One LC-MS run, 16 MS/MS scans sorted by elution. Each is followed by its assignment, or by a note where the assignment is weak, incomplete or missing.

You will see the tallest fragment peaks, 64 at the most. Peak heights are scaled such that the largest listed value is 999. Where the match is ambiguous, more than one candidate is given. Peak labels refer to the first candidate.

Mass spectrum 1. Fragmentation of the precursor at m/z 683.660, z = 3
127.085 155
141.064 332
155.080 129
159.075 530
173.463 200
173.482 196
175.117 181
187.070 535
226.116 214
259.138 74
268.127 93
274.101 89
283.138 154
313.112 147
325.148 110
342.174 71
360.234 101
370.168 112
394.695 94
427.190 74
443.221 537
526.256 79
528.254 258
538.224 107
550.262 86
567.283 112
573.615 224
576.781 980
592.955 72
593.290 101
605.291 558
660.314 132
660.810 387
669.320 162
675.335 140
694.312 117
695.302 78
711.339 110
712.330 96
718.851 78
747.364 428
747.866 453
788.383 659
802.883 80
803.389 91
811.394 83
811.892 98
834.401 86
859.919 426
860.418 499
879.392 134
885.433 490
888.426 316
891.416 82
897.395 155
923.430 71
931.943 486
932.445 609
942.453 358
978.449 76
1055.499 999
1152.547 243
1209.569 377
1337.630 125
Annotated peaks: 175.117: y1+ +R, 360.234: y3+ +GK, 675.335: y6+ +GEE, 788.383: y7+ +P[Oxidation], 394.695: y7++, 885.433: y8+ +P, 443.221: y8++, 942.453: y9+ +G, 1055.499: y10+ +P[Oxidation], 528.254: y10++, 1152.547: y11+ +P, 576.781: y11++, 1209.569: y12+ +G, 605.291: y12++, 1337.630: y13+ +Q, 669.320: y13++, 718.851: y14++ +V, 747.364: y15++ +G, 811.394: y16++ +Q, 859.919: y17++ +P, 888.426: y18++ +G, 931.943: y19++ +S, 187.070: b2+ +GE, 274.101: b3+ +S, 897.395: b10+, 660.314: y13-H2O++, 660.810: y13-NH3++, 802.883: y16-NH3++, 923.430: y19-NH3++, 313.112: b4-H2O+, 538.224: b6-H2O+, 694.312: b8-H2O+, 879.392: b10-H2O+, 159.075: a2+, 127.085: GP-CO internal, 155.080: GP internal, 226.116: PQ internal, 268.127: GPP[Oxidation] internal, 283.138: GPQ internal, 325.148: GPP[Oxidation]G internal, 342.174: GVQG internal, 370.168: SGPQ internal, 567.283: PQGVQG internal, 747.866: y15++ isotope, 803.389: y16-NH3++ isotope, 811.892: y16++ isotope, 860.418: y17++ isotope, 932.445: y19++ isotope
Best match: GESGPQGVQGPP[Oxidation]GPP[Oxidation]GEEGKR - 0.90

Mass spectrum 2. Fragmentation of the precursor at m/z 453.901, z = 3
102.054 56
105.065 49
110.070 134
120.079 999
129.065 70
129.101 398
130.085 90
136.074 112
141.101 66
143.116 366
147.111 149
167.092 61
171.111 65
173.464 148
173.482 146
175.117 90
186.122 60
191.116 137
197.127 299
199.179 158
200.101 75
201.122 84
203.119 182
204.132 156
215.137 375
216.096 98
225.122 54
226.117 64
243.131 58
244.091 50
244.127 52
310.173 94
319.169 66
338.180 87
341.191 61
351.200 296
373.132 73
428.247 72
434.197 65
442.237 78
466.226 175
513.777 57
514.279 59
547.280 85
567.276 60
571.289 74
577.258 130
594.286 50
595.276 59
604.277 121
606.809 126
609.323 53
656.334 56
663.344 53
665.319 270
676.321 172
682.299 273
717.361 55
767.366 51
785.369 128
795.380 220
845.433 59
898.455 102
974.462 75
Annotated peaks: 147.111: y1+ +K, 341.191: y2+ +H[Carbamidomethyl], 442.237: y3+ +T, 656.334: y5+ +DV, 785.369: y6+ +E, 898.455: y7+ +L, 513.777: y8++ +K, 571.289: y9++ +D, 606.809: y10++ +A, 129.101: y1-H2O+, 130.085: y1-NH3+, 767.366: y6-H2O+, 191.116: a2+, 428.247: ADKL internal, 102.054: imm. E, 110.070: imm. H, 120.079: imm. F, 514.279: y8++ isotope
Best match: FADKLEDVTH[Carbamidomethyl]K - 0.75

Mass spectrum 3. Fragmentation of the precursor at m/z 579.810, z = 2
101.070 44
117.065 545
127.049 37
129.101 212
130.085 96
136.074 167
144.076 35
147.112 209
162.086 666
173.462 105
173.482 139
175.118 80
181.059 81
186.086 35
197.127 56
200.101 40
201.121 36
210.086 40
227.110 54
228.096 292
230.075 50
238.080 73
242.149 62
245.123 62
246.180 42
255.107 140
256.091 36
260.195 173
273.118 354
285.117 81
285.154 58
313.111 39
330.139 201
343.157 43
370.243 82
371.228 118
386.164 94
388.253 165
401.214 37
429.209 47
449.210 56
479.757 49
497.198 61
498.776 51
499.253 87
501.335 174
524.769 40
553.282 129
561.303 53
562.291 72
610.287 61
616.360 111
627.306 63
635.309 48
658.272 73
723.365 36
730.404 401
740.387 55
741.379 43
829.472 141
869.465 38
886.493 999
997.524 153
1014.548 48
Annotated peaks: 147.112: y1+ +K, 260.195: y2+ +I, 388.253: y3+ +Q, 501.335: y4+ +I, 616.360: y5+ +D, 730.404: y6+ +N, 829.472: y7+ +V, 886.493: y8+ +G, 1014.548: y9+ +Q, 273.118: b2+ +[Carbamidomethyl]-SQ, 330.139: b3+ +G, 429.209: b4+ +V, 658.272: b6+ +ND, 129.101: y1-H2O+, 130.085: y1-NH3+, 370.243: y3-H2O+, 371.228: y3-NH3+, 869.465: y8-NH3+, 997.524: y9-NH3+, 498.776: y9-H2O++, 255.107: b2-H2O+, 256.091: b2-NH3+, 313.111: b3-NH3+, 117.065: a1+, 245.123: a2+, 401.214: a4+, 186.086: QG internal, 230.075: ND internal, 242.149: IQ internal, 285.154: QGV internal, 343.157: NDI internal, 386.164: GVND internal, 101.070: imm. Q
Best match: [Carbamidomethyl]-SQGVNDIQIK - 0.85

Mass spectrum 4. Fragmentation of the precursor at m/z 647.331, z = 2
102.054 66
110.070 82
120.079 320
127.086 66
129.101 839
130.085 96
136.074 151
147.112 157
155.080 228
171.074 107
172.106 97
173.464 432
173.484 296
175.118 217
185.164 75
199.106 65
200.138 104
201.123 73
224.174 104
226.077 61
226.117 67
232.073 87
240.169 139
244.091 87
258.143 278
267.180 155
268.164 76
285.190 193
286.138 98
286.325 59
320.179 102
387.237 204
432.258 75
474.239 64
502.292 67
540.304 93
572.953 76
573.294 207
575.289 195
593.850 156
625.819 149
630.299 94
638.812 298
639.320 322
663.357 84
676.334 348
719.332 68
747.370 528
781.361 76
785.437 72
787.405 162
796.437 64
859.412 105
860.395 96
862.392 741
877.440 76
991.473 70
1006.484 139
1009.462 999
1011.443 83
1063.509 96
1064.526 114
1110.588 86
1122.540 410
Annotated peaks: 175.118: y1+ +R, 474.239: y4+ +NNA, 575.289: y5+ +T, 676.334: y6+ +T, 747.370: y7+ +A, 862.392: y8+ +D, 1009.462: y9+ +F, 1122.540: y10+ +I, 172.106: b1+ +[Carbamyl]-K, 285.190: b2+ +I, 432.258: b3+ +F, 267.180: b2-H2O+, 268.164: b2-NH3+, 638.812: prec-NH3++, 120.079: imm. F
Best match: [Carbamyl]-KIFDATTNNAR - 0.90

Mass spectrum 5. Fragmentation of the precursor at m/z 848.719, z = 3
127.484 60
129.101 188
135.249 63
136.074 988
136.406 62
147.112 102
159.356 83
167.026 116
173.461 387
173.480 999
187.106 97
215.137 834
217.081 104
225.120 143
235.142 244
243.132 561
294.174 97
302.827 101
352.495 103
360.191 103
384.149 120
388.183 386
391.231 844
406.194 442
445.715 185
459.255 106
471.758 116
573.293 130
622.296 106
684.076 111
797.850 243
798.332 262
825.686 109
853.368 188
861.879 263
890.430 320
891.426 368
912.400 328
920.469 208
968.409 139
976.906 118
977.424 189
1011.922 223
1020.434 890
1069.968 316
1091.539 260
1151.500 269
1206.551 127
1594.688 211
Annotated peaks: 147.112: y1+ +K, 391.231: y3+ +PF, 920.469: y8+, 1091.539: y10+ +GN, 1594.688: y15+, 797.850: y15++, 861.879: y16++ +Q, 912.400: y17++ +T, 1020.434: y19++ +SE, 1069.968: y20++ +V, 1151.500: y21++ +Y, 243.132: b2+ +EL, 406.194: b3+ +Y, 129.101: y1-H2O+, 853.368: y16-NH3++, 968.409: y18-NH3++, 1011.922: y19-NH3++, 225.120: b2-H2O+, 388.183: b3-H2O+, 215.137: a2+, 187.106: VS internal, 217.081: SE internal, 136.074: imm. Y
Best match: ELYVSETQGSDEDGNGSEQKPFK - 0.90

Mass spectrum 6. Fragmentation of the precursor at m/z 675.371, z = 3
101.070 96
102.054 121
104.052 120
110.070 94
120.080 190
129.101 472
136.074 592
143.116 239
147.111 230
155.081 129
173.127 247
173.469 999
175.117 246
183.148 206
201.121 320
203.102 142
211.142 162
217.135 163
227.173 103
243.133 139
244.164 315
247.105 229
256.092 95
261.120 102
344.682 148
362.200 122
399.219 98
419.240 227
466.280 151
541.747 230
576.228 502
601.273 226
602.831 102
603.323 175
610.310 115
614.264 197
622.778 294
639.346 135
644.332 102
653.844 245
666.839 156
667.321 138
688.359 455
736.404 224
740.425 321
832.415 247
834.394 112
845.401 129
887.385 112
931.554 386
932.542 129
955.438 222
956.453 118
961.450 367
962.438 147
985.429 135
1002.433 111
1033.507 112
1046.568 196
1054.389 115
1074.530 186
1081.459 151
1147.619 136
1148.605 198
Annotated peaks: 147.111: y1+ +K, 688.359: y7+, 344.682: y7++, 832.415: y9+ +GS, 961.450: y10+ +E, 1074.530: y11+ +L, 740.425: b6+, 419.240: b7++ +P, 129.101: y1-H2O+, 201.121: y2-NH3+, 362.200: b6-NH3++, 932.542: b8-H2O+, 143.116: a1+, 101.070: imm. Q, 102.054: imm. E
Best match: [Carbamidomethyl]-LKEALQPLLEGSPTGSQAK - 0.30

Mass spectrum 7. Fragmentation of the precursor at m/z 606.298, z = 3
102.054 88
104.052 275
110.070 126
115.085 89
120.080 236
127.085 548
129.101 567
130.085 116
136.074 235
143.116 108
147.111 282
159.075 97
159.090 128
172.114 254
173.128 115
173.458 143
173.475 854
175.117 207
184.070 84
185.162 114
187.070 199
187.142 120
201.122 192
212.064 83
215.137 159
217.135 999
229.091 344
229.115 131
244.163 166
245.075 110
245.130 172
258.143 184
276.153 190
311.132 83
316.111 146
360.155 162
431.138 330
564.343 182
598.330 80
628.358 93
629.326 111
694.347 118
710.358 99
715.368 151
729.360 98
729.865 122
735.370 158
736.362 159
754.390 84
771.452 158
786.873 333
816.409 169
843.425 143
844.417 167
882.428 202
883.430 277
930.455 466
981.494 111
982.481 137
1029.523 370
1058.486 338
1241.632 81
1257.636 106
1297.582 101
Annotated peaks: nothing assigned
Best match: not identified

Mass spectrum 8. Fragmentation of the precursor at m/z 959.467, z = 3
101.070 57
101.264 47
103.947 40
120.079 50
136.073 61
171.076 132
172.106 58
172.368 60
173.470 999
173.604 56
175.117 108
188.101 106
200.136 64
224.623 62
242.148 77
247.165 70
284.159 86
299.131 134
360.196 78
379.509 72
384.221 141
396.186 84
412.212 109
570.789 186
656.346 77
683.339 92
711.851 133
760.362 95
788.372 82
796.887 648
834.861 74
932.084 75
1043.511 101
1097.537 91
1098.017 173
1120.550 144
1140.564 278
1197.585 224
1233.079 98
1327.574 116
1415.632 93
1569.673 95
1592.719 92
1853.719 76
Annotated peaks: 175.117: y1+ +R, 360.196: y3+ +GQ, 760.362: y7+, 1043.511: y10+ +P[Oxidation]GL, 1140.564: y11+ +P, 570.789: y11++, 1197.585: y12+ +G, 711.851: y14++ +PQ, 796.887: y16++ +P[Oxidation]G, 1233.079: y25++, 299.131: b4+, 412.212: b5+ +L, 788.372: y16-NH3++, 101.070: a2+, 384.221: a5+, 171.076: P[Oxidation]G internal, 284.159: P[Oxidation]GL internal, 396.186: P[Oxidation]GPQ internal, 120.079: imm. F
Best match: GAP[Oxidation]GLP[Oxidation]GTP[Oxidation]GNIGFP[Oxidation]GPQGPP[Oxidation]GLSGQQGQR - 0.35

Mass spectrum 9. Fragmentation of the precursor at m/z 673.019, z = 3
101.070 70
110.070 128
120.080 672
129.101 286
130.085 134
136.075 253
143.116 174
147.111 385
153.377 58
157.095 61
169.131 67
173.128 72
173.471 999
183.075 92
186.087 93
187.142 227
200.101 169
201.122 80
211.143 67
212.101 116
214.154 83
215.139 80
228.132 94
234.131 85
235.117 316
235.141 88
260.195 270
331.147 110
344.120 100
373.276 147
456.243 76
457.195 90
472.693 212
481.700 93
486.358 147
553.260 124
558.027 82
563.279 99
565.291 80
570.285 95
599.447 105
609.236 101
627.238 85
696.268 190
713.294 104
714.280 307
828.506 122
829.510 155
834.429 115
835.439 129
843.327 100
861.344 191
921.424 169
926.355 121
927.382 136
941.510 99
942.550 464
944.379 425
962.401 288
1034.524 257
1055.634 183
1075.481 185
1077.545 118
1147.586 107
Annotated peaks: 147.111: y1+ +K, 260.195: y2+ +I, 373.276: y3+ +L, 187.142: y3++, 486.358: y4+ +L, 599.447: y5+ +I, 828.506: y7+ +ND, 942.550: y8+ +N, 1055.634: y9+ +I, 235.117: b2+ +HP, 627.238: b5+ +NYN[Deamidated], 714.280: b6+ +S, 861.344: b7+ +F, 962.401: b8+ +T, 481.700: b8++, 1075.481: b9+ +I, 129.101: y1-H2O+, 130.085: y1-NH3+, 331.147: b3-H2O+, 609.236: b5-H2O+, 696.268: b6-H2O+, 843.327: b7-H2O+, 944.379: b8-H2O+, 472.693: b8-H2O++, 212.101: PN internal, 215.139: TI internal, 228.132: IN internal, 456.243: NDIL internal, 110.070: imm. H, 120.080: imm. F, 136.075: imm. Y
Best match: HPNYN[Deamidated]SFTINNDILLIK - 0.80; else HPN[Deamidated]YNSFTINNDILLIK - 0.15

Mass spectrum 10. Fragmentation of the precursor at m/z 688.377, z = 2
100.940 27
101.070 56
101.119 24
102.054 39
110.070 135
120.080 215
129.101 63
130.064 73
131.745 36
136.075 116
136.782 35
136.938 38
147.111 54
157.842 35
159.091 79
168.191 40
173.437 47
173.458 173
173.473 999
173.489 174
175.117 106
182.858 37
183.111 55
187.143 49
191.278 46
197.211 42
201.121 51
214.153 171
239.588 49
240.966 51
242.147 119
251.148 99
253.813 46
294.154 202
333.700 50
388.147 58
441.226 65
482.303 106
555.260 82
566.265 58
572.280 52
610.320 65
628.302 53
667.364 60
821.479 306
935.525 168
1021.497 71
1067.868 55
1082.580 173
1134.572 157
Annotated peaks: 175.117: y1+ +R, 482.303: y4+ +PPL, 821.479: y7+ +PEL, 935.525: y8+ +N, 1082.580: y9+ +F, 610.320: y10++ +H, 294.154: b2+ +[Carbamyl]-IH, 441.226: b3+ +F, 555.260: b4+ +N, 129.101: a1+, 102.054: imm. E, 110.070: imm. H, 120.080: imm. F
Best match: [Carbamyl]-IHFNPELPPLR - 0.85

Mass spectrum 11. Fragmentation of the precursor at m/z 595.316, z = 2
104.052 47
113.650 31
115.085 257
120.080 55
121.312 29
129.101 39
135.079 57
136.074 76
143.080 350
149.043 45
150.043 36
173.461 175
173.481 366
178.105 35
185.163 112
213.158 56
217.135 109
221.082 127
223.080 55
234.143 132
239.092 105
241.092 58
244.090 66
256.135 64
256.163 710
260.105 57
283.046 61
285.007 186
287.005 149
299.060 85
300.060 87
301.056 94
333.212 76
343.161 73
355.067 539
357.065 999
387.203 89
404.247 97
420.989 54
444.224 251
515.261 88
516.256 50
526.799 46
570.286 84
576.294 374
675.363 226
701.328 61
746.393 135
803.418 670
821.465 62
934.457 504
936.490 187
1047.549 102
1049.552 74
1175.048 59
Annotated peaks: 234.143: y2+ +SK, 333.212: y3+ +V, 404.247: y4+ +A, 576.294: y6+ +GD, 675.363: y7+ +V, 746.393: y8+ +A, 803.418: y9+ +G, 934.457: y10+ +M, 1047.549: y11+ +I, 143.080: b1+ +[Carbamyl]-V, 256.163: b2+ +I, 387.203: b3+ +M, 444.224: b4+ +G, 515.261: b5+ +A, 129.101: y1-H2O+, 115.085: a1+, 244.090: GDA internal, 260.105: MGA internal, 104.052: imm. M
Best match: [Carbamyl]-VIMGAVGDAVSK - 0.85

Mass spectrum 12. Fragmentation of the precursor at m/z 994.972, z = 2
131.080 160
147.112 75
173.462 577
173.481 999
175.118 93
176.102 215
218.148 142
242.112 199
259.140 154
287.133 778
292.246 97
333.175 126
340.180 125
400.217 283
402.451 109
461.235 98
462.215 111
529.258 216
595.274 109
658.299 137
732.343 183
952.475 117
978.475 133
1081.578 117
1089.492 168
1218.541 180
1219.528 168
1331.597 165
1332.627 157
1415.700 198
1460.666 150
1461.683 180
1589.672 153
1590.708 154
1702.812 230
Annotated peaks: 147.112: y1+ +K, 218.148: y2+ +A, 333.175: y3+ +D, 462.215: y4+ +E, 732.343: y7+ +QAA, 1089.492: y10+ +DEL, 1218.541: y11+ +E, 1460.666: y13+ +EL, 287.133: b2+ +[Carbamidomethyl]-TQ, 400.217: b3+ +L, 529.258: b4+ +E, 658.299: b5+ +E, 131.080: a1+, 259.140: a2+
Best match: [Carbamidomethyl]-TQLEELEDELQAAEDAK - 0.65

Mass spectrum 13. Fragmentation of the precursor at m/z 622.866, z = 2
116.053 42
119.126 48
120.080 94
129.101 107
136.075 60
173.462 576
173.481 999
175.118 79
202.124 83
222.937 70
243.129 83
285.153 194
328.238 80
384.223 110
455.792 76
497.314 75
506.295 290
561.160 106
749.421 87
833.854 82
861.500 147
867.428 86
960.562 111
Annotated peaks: 506.295: y4+, 861.500: y7+ +LEL, 960.562: y8+ +V, 285.153: b2+ +[Carbamyl]-LQ, 384.223: b3+ +V, 497.314: b4+ +L, 129.101: a1+, 136.075: imm. Y
Best match: [Carbamyl]-LQVLELPYVK - 0.40

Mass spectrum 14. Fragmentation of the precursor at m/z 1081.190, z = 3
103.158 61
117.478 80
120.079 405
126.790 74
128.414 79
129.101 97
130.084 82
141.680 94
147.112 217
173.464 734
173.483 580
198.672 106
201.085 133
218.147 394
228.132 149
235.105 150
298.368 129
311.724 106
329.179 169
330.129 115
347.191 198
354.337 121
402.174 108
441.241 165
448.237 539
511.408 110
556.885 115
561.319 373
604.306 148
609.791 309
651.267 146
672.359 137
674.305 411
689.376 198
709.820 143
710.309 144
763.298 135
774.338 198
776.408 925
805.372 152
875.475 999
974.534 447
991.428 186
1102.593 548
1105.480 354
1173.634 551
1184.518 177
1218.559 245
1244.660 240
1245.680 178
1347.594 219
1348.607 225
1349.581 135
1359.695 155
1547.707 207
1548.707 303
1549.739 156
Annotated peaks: 147.112: y1+ +K, 218.147: y2+ +A, 347.191: y3+ +E, 448.237: y4+ +T, 561.319: y5+ +I, 689.376: y6+ +Q, 776.408: y7+ +S, 875.475: y8+ +V, 974.534: y9+ +V, 1102.593: y10+ +Q, 1173.634: y11+ +A, 1244.660: y12+ +A, 1359.695: y13+ +D, 441.241: b5+, 604.306: b6+ +Y, 805.372: b8+ +SN, 991.428: b10+ +N[Deamidated]A, 1105.480: b11+ +N, 1218.559: b12+ +L, 1347.594: b13+ +E, 130.084: y1-NH3+, 329.179: y3-H2O+, 672.359: y6-NH3+, 674.305: b7-NH3+, 129.101: a2+, 201.085: EA internal, 228.132: NL internal, 235.105: FS internal, 330.129: EAE internal, 120.079: imm. F, 1348.607: b13+ isotope
Best match: VGVGQYSNN[Deamidated]ANLEAEFSTDAAQVVSQITEAK - 0.55; else VGVGQYSN[Deamidated]NANLEAEFSTDAAQVVSQITEAK - 0.20; else VGVGQYSNNAN[Deamidated]LEAEFSTDAAQVVSQITEAK - 0.20

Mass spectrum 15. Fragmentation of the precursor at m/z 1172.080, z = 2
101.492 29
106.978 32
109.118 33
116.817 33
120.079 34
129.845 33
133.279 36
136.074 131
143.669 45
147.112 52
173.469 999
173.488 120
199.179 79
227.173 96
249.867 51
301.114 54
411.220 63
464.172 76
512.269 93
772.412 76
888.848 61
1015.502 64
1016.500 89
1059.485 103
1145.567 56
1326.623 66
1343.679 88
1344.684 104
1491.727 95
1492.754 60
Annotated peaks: 147.112: y1+ +K, 411.220: y3+ +TY, 512.269: y4+ +T, 772.412: y6+ +FL, 1015.502: y8+ +NE, 1343.679: y11+ +NTI, 227.173: b2+ +LL, 199.179: a2+, 301.114: N[Deamidated]GQ internal, 464.172: YN[Deamidated]GQ internal, 120.079: imm. F, 136.074: imm. Y, 1344.684: y11+ isotope
Best match: LLYN[Deamidated]GQYFNTINEFLTTYK - 0.60; else LLYNGQYFN[Deamidated]TINEFLTTYK - 0.15

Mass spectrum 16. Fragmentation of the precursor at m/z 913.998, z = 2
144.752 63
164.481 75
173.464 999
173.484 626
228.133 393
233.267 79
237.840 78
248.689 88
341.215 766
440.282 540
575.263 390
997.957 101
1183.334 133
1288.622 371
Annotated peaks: 575.263: y5+, 1288.622: y12+, 228.133: b2+ +[Carbamyl]-AL, 341.215: b3+ +I, 440.282: b4+ +V
Best match: [Carbamyl]-ALIVVPFAEGVIPDESK - 0.40

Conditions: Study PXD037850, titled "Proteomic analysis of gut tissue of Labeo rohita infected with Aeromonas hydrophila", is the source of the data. The material is from Labeo rohita. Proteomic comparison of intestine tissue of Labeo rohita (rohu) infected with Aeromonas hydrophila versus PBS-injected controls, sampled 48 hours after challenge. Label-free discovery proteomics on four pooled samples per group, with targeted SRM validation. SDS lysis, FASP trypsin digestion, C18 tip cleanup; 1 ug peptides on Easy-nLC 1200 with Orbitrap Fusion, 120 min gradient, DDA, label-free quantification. The sample: material: intestine tissue; treatment: vehicle (PBS injection); time: 48 hours post infection. The protease here was trypsin. Fragment spectra were generated by HCD and measured on Orbitrap Fusion.